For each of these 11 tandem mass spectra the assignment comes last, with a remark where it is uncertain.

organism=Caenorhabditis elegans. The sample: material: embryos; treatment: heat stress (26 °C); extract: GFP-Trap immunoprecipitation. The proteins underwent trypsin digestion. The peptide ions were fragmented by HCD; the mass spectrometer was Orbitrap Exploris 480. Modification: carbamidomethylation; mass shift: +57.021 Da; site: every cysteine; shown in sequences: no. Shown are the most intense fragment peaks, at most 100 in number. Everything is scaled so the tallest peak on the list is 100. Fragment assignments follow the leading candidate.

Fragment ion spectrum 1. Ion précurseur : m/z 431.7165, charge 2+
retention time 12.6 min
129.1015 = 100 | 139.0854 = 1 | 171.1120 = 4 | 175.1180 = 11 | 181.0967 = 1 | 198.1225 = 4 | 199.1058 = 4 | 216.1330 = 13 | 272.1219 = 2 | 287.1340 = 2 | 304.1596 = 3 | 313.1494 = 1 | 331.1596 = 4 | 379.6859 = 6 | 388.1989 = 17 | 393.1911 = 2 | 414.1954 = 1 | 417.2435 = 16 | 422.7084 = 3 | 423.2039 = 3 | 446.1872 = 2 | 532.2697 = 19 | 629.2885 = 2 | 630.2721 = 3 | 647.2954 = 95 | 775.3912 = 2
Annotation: no ion series assigned
Match: unknown

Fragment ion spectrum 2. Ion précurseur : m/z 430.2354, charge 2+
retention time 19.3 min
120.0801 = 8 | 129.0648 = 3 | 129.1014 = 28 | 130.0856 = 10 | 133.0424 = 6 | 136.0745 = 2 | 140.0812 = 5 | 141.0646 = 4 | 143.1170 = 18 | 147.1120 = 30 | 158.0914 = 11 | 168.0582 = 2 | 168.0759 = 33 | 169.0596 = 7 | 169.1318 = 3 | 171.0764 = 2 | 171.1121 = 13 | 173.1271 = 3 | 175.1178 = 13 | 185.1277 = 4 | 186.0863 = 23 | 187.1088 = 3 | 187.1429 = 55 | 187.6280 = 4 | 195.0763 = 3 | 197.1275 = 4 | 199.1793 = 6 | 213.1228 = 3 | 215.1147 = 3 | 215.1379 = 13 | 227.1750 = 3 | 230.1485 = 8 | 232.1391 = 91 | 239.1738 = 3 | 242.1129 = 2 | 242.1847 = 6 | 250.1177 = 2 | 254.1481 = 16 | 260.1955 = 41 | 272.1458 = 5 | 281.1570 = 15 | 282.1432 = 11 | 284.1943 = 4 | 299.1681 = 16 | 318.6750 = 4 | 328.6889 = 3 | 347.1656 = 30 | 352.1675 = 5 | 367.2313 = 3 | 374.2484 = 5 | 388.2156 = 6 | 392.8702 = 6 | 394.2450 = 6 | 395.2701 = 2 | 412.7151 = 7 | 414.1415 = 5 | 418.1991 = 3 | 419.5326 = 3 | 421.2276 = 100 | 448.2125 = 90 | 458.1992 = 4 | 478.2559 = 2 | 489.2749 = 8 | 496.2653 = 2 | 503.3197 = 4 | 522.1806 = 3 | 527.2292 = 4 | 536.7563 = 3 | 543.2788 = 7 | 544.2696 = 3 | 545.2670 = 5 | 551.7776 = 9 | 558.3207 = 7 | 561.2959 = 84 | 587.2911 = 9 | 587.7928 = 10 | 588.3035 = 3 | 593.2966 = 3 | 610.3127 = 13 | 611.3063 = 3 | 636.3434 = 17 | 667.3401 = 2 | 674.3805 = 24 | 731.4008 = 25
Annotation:
175.1178 → y1
561.2959 → y5
674.3805 → y6
731.4008 → y7
186.0863 → b2
299.1681 → b3
544.2696 → y5-NH3
272.1458 → y5-H2O++
328.6889 → y6-H2O++
168.0759 → b2-H2O
169.0596 → b2-NH3
282.1432 → b3-NH3
667.3401 → b7-H2O
158.0914 → a2
421.2276 → p-H2O++
Match: QGLSVEAR
Conf.: 0.40
Could also be: another sequence or form, probability 0.60

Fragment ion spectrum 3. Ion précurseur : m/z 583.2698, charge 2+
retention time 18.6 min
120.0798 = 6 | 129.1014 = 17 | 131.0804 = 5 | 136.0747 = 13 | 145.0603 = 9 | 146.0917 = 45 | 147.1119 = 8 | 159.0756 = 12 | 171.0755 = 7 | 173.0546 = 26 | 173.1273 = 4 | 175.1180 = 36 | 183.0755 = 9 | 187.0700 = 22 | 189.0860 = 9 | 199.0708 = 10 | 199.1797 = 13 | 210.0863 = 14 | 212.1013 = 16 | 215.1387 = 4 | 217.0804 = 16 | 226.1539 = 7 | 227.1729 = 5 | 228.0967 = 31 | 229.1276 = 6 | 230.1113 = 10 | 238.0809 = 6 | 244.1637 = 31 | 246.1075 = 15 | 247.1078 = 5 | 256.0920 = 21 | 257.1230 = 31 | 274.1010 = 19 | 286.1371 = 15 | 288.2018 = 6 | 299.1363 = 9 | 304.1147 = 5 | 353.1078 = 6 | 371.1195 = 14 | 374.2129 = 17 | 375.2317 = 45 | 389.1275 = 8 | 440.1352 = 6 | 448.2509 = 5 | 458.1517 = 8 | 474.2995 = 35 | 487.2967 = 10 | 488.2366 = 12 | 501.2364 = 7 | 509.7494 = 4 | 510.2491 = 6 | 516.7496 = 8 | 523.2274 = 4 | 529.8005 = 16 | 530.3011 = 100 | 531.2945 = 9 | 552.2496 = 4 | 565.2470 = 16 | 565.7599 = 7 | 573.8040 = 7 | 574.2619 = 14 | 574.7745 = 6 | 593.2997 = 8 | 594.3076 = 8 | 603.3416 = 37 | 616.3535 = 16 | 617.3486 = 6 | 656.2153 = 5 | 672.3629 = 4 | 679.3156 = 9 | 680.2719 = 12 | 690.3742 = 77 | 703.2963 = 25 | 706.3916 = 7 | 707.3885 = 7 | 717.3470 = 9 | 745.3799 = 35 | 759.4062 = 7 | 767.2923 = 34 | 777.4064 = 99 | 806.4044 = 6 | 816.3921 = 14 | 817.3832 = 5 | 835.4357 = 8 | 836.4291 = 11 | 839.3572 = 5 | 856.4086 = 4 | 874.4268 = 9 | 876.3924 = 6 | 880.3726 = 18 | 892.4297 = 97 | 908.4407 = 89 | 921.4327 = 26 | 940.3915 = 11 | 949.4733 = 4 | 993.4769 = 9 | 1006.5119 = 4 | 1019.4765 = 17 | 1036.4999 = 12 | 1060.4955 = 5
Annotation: no ion series assigned
Match: unknown

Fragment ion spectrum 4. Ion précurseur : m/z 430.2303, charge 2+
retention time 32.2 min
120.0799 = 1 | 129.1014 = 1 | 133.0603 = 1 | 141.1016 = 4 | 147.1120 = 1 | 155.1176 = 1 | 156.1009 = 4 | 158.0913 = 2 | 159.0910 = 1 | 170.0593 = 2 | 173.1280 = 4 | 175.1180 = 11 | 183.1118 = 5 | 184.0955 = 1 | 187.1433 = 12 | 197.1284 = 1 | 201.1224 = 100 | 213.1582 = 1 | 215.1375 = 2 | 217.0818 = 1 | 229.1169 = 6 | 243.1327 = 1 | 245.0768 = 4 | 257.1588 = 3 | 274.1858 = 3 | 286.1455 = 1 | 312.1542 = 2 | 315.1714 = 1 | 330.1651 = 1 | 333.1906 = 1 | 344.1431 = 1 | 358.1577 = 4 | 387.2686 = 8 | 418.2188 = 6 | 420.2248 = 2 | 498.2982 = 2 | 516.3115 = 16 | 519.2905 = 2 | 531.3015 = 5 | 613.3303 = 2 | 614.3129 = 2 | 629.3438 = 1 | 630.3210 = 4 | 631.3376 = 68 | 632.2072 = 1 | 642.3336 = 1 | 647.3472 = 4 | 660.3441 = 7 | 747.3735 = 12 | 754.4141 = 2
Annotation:
175.1180 → y1
274.1858 → y2
387.2686 → y3
516.3115 → y4
631.3376 → y5
229.1169 → b2
344.1431 → b3
158.0913 → y1-NH3
257.1588 → y2-NH3
498.2982 → y4-H2O
613.3303 → y5-H2O
614.3129 → y5-NH3
201.1224 → a2
213.1582 → internal-LV
215.1375 → internal-EL-CO
217.0818 → internal-DE-CO
243.1327 → internal-EL
245.0768 → internal-DE
358.1577 → internal-IDE
Match: DIDELVR
Conf.: 0.90
Precursor error: +1.6 ppm

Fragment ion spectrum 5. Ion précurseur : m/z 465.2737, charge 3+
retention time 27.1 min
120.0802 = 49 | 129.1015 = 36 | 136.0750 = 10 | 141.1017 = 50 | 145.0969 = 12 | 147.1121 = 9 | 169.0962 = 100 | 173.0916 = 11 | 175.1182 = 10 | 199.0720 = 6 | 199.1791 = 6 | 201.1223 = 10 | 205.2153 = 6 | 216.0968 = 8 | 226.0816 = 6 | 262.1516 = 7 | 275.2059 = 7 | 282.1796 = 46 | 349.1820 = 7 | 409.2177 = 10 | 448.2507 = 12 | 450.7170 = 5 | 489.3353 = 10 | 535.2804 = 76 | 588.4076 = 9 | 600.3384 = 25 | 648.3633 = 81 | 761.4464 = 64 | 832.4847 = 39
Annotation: no ion series assigned
Match: no confident match

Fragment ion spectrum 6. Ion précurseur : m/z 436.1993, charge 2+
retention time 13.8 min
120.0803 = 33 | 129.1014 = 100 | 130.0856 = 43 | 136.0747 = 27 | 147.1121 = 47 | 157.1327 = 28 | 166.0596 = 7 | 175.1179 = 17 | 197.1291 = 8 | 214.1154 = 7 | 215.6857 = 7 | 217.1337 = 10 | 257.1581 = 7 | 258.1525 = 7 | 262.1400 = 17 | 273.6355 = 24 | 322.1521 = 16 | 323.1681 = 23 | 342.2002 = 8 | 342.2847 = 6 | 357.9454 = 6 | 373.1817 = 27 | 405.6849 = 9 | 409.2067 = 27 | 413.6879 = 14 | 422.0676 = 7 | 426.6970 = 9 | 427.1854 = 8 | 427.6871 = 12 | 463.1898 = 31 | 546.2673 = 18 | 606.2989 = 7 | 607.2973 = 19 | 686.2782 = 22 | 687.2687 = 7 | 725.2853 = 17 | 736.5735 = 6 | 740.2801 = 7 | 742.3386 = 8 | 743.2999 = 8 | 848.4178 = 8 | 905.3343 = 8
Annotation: no ion series assigned
Match: not identified

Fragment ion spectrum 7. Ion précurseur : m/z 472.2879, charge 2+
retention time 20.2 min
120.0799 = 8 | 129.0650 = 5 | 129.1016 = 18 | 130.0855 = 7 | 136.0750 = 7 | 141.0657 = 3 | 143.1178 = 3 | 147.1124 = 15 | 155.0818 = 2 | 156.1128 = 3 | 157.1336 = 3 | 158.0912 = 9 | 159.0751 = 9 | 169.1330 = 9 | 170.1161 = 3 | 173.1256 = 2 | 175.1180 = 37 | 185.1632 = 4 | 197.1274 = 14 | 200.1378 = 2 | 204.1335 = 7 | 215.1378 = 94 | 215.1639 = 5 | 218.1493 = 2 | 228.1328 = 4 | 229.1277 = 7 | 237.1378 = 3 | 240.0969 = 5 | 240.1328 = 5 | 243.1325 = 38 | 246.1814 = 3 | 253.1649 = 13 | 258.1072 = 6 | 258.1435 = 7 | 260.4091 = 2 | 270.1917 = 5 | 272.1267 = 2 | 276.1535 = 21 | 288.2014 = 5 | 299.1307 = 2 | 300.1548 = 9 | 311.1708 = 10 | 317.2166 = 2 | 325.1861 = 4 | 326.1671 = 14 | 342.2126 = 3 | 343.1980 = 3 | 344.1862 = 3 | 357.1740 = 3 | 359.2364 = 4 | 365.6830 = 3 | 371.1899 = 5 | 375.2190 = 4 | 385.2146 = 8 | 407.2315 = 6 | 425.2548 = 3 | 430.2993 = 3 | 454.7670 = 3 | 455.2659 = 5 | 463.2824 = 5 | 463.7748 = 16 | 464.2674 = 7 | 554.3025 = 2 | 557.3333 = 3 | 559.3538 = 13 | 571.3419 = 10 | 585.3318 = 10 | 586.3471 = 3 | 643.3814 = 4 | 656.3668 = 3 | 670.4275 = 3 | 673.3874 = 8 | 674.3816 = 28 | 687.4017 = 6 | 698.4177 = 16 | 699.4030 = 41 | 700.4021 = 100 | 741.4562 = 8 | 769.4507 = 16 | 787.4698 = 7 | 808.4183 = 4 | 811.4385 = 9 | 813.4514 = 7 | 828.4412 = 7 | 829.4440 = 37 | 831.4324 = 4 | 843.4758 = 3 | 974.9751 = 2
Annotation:
175.1180 → y1
359.2364 → y3
559.3538 → y5
674.3816 → y6
270.1917 → b2
385.2146 → b3
585.3318 → b5
698.4177 → b6
769.4507 → b7
158.0912 → y1-NH3
229.1277 → y2-NH3
342.2126 → y3-NH3
656.3668 → y6-H2O
813.4514 → y7-NH3
407.2315 → y7-NH3++
253.1649 → b2-NH3
557.3333 → a5
741.4562 → a7
463.2824 → p-H2O++
463.7748 → p-NH3++
Match: LRDSILAR
Conf.: 0.60
Could also be: another sequence or form, probability 0.40

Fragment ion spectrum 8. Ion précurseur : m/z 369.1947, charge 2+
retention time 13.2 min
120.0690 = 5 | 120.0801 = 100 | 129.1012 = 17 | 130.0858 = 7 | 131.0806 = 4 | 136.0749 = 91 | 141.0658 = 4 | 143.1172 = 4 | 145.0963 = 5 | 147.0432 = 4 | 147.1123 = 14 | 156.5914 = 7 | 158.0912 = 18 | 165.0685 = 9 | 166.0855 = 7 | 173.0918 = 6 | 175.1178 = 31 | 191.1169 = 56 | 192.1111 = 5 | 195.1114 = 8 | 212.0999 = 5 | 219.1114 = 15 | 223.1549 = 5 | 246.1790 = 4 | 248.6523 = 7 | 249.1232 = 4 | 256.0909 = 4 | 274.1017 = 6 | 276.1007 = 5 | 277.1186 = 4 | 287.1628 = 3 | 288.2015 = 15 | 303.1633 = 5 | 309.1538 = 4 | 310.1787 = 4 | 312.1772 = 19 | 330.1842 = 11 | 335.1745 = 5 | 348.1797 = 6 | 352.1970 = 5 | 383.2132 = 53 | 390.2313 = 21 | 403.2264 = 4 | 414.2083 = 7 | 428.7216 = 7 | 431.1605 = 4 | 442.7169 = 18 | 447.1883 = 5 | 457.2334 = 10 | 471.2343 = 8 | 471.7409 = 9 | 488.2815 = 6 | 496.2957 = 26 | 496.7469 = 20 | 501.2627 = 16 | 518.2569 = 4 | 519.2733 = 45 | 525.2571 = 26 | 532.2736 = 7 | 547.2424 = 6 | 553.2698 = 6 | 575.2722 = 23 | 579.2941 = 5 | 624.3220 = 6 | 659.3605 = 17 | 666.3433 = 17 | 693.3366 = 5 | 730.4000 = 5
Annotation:
147.1123 → y1
246.1790 → y2
390.2313 → y4
519.2733 → y5
666.3433 → y6
219.1114 → b2
129.1012 → y1-H2O
130.0858 → y1-NH3
501.2627 → y5-H2O
191.1169 → a2
256.0909 → internal-EGS-H2O
274.1017 → internal-EGS
120.0801 → imm(F)
Match: AFEGSVK
Conf.: 0.85
Could also be: another sequence or form, probability 0.15
Precursor error: -1.0 ppm

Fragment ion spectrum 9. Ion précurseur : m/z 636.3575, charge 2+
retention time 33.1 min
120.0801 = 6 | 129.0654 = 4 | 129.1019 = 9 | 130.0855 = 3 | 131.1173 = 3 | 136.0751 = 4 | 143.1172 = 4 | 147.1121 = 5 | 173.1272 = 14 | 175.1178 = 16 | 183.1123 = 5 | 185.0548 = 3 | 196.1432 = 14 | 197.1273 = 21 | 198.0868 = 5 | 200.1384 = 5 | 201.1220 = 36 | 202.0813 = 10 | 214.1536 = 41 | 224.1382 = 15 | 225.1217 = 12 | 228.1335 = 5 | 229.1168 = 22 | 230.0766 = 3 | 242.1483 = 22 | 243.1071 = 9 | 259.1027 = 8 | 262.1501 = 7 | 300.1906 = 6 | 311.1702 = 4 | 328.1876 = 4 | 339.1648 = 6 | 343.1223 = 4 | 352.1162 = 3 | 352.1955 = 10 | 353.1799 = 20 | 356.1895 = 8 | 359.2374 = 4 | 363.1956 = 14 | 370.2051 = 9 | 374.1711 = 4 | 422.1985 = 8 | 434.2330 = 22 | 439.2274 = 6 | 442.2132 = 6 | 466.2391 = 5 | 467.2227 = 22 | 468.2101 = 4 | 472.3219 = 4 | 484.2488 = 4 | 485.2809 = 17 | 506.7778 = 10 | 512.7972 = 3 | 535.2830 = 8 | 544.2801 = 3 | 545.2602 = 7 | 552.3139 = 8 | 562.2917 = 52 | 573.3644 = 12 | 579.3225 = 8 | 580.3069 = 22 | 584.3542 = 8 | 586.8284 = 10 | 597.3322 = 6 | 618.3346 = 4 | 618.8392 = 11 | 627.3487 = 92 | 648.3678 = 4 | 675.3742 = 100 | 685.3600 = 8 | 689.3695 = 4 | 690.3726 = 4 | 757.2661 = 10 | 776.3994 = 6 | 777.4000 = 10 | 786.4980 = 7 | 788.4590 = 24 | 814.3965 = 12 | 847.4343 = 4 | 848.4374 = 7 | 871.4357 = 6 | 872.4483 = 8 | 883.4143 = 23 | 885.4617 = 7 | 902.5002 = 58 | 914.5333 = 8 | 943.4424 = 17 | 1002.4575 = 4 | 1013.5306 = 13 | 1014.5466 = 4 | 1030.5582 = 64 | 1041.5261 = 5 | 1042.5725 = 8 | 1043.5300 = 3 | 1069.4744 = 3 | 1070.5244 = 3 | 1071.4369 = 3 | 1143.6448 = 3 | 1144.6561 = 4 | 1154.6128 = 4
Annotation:
147.1121 → y1
675.3742 → y6
788.4590 → y7
902.5002 → y8
1030.5582 → y10
1143.6448 → y11
242.1483 → b2
370.2051 → b4
484.2488 → b5
597.3322 → b6
129.1019 → y1-H2O
130.0855 → y1-NH3
885.4617 → y8-NH3
1013.5306 → y10-NH3
224.1382 → b2-H2O
225.1217 → b2-NH3
352.1955 → b4-H2O
353.1799 → b4-NH3
466.2391 → b5-H2O
467.2227 → b5-NH3
579.3225 → b6-H2O
580.3069 → b6-NH3
214.1536 → a2
627.3487 → p-H2O++
129.0654 → internal-AG
200.1384 → internal-NL-CO
228.1335 → internal-NL
243.1071 → internal-AGN
356.1895 → internal-LAGN
1144.6561 → y11 isotope
Match: QLAGNLMLGINK
Conf.: 0.25
Could also be: another sequence or form, probability 0.75

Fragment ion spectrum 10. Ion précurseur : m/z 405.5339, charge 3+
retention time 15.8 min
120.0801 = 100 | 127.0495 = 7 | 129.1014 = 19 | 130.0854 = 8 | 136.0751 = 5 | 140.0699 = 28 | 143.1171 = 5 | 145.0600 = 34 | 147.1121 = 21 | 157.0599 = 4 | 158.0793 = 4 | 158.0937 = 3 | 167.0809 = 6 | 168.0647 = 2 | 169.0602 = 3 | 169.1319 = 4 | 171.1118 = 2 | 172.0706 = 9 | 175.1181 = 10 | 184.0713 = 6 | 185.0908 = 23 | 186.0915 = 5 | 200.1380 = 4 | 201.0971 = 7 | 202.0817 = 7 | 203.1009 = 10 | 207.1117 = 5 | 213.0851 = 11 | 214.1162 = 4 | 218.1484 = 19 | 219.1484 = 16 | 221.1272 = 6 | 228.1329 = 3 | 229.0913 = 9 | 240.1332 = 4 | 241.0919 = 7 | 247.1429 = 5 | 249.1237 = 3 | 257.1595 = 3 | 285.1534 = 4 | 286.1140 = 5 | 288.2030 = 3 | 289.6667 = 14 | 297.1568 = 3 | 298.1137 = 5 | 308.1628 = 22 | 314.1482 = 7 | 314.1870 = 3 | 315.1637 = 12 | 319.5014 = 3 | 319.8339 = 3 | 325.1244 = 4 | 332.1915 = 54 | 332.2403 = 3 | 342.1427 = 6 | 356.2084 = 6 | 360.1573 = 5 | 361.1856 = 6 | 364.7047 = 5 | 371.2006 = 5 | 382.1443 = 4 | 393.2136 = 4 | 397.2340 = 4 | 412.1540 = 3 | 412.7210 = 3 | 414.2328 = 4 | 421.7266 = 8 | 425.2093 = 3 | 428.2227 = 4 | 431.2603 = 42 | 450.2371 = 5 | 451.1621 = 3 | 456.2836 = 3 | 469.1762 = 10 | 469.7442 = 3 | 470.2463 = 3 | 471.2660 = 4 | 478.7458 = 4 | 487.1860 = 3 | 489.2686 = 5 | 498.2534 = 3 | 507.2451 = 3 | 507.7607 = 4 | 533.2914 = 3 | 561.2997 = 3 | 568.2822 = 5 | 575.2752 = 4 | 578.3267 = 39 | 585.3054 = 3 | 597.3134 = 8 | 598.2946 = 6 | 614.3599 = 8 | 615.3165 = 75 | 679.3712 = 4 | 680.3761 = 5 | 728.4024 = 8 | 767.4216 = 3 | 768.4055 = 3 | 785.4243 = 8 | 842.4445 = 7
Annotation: no ion series assigned
Match: unknown

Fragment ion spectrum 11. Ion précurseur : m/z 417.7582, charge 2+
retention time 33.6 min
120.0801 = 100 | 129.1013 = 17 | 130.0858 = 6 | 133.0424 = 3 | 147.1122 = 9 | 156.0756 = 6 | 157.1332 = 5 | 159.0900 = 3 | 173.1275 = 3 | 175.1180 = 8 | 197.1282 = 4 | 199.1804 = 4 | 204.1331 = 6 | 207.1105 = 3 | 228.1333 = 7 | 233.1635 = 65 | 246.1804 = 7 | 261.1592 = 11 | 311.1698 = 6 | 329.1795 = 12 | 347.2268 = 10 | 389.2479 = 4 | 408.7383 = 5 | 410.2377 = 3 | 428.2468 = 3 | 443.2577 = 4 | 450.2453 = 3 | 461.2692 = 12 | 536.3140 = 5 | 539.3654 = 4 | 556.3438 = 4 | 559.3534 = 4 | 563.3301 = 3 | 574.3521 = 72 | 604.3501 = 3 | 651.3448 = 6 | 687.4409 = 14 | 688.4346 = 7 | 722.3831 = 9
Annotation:
147.1122 → y1
246.1804 → y2
347.2268 → y3
461.2692 → y4
574.3521 → y5
687.4409 → y6
261.1592 → b2
129.1013 → y1-H2O
130.0858 → y1-NH3
443.2577 → y4-H2O
556.3438 → y5-H2O
233.1635 → a2
228.1333 → internal-IN
311.1698 → internal-INT-H2O
329.1795 → internal-INT
428.2468 → internal-INTV
120.0801 → imm(F)
Match: FIINTVK
Conf.: 0.98
Precursor error: +0.9 ppm